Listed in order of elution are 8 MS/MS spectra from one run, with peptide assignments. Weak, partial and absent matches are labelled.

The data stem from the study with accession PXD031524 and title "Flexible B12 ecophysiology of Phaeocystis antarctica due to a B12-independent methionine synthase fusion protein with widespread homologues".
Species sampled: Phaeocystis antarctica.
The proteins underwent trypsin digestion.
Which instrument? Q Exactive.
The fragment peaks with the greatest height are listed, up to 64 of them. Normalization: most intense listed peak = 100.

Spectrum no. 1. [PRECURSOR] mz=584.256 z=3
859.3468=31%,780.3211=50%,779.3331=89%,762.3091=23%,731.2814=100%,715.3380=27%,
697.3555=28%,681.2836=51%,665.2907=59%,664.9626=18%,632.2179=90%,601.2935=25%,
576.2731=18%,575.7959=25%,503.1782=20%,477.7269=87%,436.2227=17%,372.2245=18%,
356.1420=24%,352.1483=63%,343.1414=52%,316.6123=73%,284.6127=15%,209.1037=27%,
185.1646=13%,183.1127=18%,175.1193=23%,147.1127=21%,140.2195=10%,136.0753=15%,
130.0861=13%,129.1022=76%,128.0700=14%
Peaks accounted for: y1 147.1127 | y4 436.2227 | y7 665.2907 | y8 779.3331 | b2 209.1037 | b4 503.1782 | b5 632.2179 | b5++ 316.6123 | b6 731.2814 | b7 859.3468 | y1-H2O 129.1022 | y1-NH3 130.0861 | y4-CH4SO 372.2245 | y7-CH4SO 601.2935 | y8-CH4SO 715.3380 | y8-NH3 762.3091
Hits:
  AHM[Dioxidation]MEVQINGGDM[Oxidation]AAK [toss-up, 50%]
  AHMM[Dioxidation]EVQINGGDM[Oxidation]AAK [toss-up, 40%]
Positional isomers that this scan does not fully resolve.

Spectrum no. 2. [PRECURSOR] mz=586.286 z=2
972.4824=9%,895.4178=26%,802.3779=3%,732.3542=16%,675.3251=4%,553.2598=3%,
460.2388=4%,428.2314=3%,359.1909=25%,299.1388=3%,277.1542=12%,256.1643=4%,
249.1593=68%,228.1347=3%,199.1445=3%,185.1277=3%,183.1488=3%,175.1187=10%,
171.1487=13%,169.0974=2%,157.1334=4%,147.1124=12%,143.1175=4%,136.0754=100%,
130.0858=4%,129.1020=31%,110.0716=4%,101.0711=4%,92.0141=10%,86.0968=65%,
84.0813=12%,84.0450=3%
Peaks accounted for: y1 147.1124 | y3 359.1909 | y4 460.2388 | y6 675.3251 | y7 732.3542 | y8 895.4178 | b2 277.1542 | y1-H2O 129.1020 | y1-NH3 130.0858 | a2 249.1593 | imm(Q-NH3) 84.0450 | imm(K-NH3) 84.0813 | imm(L/I) 86.0968 | imm(Q) 101.0711 | imm(Y) 136.0754
Hits:
  LYYGSQTPDK [near certain, 99%]

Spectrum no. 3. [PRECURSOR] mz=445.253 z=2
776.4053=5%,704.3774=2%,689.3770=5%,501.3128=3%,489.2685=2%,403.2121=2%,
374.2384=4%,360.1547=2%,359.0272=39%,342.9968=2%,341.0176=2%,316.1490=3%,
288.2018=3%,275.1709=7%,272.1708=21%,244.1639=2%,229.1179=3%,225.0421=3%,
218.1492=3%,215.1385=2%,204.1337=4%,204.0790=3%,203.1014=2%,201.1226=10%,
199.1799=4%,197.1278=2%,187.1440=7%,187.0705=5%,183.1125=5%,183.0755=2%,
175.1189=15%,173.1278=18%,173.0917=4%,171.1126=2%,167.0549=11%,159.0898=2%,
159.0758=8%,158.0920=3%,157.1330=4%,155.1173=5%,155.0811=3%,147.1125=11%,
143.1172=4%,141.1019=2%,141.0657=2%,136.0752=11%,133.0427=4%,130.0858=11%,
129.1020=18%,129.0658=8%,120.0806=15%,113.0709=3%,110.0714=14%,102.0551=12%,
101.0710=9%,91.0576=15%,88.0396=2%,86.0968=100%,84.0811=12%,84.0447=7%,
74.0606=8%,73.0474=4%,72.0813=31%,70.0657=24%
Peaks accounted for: y1 147.1125 | y2 204.1337 | y3 275.1709 | y4 374.2384 | y5 489.2685 | y7 689.3770 | y8 776.4053 | b2 201.1226 | y1-H2O 129.1020 | y1-NH3 130.0858 | b2-H2O 183.1125 | a2 173.1278 | internal SLD 316.1490 | imm(V) 72.0813 | imm(K-NH3) 84.0811 | imm(L/I) 86.0968 | imm(D) 88.0396
Hits:
  LSSLDVAGK [very likely, 95%]

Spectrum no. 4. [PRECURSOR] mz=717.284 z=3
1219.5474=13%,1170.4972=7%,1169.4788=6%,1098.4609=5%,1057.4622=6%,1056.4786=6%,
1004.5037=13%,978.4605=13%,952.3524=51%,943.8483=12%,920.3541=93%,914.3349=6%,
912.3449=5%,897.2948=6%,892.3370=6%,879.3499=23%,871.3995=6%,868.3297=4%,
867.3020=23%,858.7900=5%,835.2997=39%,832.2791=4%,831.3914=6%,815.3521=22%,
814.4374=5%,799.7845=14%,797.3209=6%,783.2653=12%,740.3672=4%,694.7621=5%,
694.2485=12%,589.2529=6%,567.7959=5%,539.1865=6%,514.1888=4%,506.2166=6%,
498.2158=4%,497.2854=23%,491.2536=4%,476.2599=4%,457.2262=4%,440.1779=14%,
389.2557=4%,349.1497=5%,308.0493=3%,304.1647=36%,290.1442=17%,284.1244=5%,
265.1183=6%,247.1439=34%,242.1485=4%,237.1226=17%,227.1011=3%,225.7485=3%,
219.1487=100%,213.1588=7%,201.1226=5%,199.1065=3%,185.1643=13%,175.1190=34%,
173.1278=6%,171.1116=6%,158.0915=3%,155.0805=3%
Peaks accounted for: y1 175.1190 | y2 290.1442 | y4 506.2166 | y7 879.3499 | y7++ 440.1779 | y11++ 694.2485 | y14++ 867.3020 | y16++ 952.3524 | b2 247.1439 | b3 304.1647 | y1-NH3 158.0915 | y5-CH4SO 589.2529 | y7-CH4SO 815.3521 | y14-CH4SO++ 835.2997 | y14-NH3++ 858.7900 | y16-CH4SO++ 920.3541 | y16-NH3++ 943.8483 | a2 219.1487 | internal GL 171.1116 | internal PE-CO 199.1065 | internal PE 227.1011 | internal GLA 242.1485
Hits:
  FVGLAC[Carbamidomethyl]DEDNQPEM[Oxidation]SEDR with a sodium ion in place of a proton (+21.982 Da); the site is not settled [toss-up, 40%]
  something unlisted [toss-up, 60%]

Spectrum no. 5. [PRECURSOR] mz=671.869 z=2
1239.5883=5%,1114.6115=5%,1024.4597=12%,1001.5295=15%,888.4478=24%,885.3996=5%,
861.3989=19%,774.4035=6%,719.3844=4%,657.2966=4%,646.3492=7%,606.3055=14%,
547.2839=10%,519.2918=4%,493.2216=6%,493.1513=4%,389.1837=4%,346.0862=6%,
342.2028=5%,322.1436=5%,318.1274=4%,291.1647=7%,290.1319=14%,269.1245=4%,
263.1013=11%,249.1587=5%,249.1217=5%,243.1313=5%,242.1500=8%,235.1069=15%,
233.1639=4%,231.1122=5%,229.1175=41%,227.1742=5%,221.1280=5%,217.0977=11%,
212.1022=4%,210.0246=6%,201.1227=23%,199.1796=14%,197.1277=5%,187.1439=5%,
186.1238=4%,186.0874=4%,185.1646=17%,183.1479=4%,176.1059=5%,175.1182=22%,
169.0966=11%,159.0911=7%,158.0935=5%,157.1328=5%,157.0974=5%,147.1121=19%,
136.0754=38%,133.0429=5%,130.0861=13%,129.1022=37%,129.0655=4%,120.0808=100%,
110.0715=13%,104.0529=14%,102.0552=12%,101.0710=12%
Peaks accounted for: y1 147.1121 | y8 888.4478 | y9 1001.5295 | y10 1114.6115 | b2 229.1175 | b3 342.2028 | y1-H2O 129.1022 | y1-NH3 130.0861 | a1 102.0552 | a2 201.1227 | imm(M) 104.0529
Hits:
  EVLLP[Oxidation]EPM[Oxidation]AIAK [long shot, 35%]
  something unlisted [likely, 65%]

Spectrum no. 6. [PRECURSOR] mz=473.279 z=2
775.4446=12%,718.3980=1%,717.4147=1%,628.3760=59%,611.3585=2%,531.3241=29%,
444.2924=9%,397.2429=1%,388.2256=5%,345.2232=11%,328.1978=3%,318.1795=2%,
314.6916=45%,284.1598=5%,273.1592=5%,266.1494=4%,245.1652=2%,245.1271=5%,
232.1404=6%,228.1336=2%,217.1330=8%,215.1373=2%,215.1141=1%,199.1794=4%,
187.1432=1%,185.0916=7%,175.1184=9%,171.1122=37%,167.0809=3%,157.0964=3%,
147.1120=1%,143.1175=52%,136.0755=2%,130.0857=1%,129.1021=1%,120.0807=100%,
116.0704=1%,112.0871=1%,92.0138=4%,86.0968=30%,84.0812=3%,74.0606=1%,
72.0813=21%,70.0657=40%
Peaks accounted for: y1 175.1184 | y2 232.1404 | y3 345.2232 | y4 444.2924 | y5 531.3241 | y6 628.3760 | y6++ 314.6916 | y7 775.4446 | y7++ 388.2256 | b2 171.1122 | b3 318.1795 | y2-NH3 215.1141 | y3-NH3 328.1978 | a2 143.1175 | internal PS-CO 157.0964 | internal PS-H2O 167.0809 | internal PS 185.0916 | internal FP-CO 217.1330 | internal FP 245.1271 | internal PSV-H2O 266.1494 | internal PSV 284.1598 | internal PSVI 397.2429 | imm(P) 70.0657 | imm(V) 72.0813 | imm(L/I) 86.0968 | imm(R-NH3) 112.0871 | imm(F) 120.0807
Hits:
  AVFPSVIGR [near certain, 99%]

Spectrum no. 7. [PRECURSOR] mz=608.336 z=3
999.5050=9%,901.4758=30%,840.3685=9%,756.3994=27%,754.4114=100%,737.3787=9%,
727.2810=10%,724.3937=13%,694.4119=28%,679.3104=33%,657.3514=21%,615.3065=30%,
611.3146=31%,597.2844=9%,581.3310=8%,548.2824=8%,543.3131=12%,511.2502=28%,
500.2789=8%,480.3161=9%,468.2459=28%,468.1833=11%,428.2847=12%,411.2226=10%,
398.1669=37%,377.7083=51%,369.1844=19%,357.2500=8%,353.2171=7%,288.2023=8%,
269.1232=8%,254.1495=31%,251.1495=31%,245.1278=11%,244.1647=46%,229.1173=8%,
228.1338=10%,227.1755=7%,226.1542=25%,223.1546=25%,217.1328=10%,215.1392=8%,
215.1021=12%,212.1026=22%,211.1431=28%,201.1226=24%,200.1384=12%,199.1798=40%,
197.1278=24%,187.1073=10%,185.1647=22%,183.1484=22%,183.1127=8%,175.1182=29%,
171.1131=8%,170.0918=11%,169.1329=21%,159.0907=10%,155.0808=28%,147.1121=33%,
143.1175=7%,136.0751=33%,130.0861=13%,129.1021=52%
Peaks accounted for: y1 147.1121 | y2 244.1647 | y3 357.2500 | y5 543.3131 | y6 657.3514 | y7 754.4114 | y7++ 377.7083 | y8 901.4758 | b2 227.1755 | b5 480.3161 | b7 694.4119 | y1-H2O 129.1021 | y1-NH3 130.0861 | y2-H2O 226.1542 | y7-NH3 737.3787 | a2 199.1798 | internal GPV 254.1495 | internal PNG 269.1232 | internal GPVV 353.2171 | internal PNGE 398.1669 | internal PVVD 411.2226 | internal PNGEL 511.2502
Hits:
  IIGPVVDVEFPNGELPK [near certain, 99%]

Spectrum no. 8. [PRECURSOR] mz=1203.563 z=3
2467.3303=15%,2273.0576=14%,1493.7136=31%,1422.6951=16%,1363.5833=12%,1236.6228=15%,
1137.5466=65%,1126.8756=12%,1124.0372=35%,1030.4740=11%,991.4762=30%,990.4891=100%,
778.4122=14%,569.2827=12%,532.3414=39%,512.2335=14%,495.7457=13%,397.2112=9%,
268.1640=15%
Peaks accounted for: y6 778.4122 | y8 990.4891 | y8++ 495.7457 | y9 1137.5466 | y9++ 569.2827 | y10 1236.6228 | y12 1422.6951 | y13 1493.7136 | y20++ 1124.0372 | internal PLG 268.1640 | internal PLADD 512.2335
Hits:
  AC[Carbamidomethyl]PLGYGIDDAQTPLADDIEAGEVFPDM[Oxidation]DQK[Trimethyl]AK [long shot, 35%]
  something unlisted [likely, 65%]